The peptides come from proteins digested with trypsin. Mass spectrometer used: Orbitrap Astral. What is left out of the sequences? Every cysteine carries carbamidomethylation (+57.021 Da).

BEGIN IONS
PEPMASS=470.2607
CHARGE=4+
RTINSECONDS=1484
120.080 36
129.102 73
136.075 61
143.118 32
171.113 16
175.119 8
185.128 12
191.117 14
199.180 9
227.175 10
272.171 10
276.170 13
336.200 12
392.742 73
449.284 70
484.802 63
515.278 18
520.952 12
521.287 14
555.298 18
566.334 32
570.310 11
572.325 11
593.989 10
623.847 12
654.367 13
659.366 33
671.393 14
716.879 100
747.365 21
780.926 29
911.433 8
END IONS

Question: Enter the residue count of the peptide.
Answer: Residue count: 17.

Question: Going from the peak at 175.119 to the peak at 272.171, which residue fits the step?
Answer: Observed 97.052, residue mass 97.053, matched to proline (P).

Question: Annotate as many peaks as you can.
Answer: 175.119 is y_1 +R | 272.171 is y_2 +P | 572.325 is y_5 +GSR | 671.393 is y_6 +V | 336.200 is y_6^2+ | 392.742 is y_7^2+ +L | 449.284 is y_8^2+ +L | 484.802 is y_9^2+ +A | 566.334 is y_10^2+ +Y | 623.847 is y_11^2+ +D | 659.366 is y_12^2+ +A | 716.879 is y_13^2+ +D | 780.926 is y_14^2+ +K | 520.952 is y_14^3+ | 171.113 is b_2 +VA | 747.365 is b_7 | 555.298 is y_5-NH3 | 654.367 is y_6-NH3 | 143.118 is a_2 | 185.128 is internal AL | 199.180 is internal LL-CO | 227.175 is internal LL | 276.170 is internal FK | 120.080 is immonium F | 136.075 is immonium Y | 521.287 is y_14^3+ iso1

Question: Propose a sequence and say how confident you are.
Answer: VAFKDADYALLVGSRPR
Chance of being right: 0.99

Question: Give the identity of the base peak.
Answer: m/z 716.879 is identified as y_13^2+, representing the last 13 residues (DADYALLVGSRPR), charge 2+.

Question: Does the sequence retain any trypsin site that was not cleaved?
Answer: 1 found, after K4.

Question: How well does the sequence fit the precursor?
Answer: Computed m/z 470.2613, giving -1.2 ppm error.

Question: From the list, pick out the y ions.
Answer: y1, y2, y5, y6, y7, y8, y9, y10, y11, y12, y13 and y14.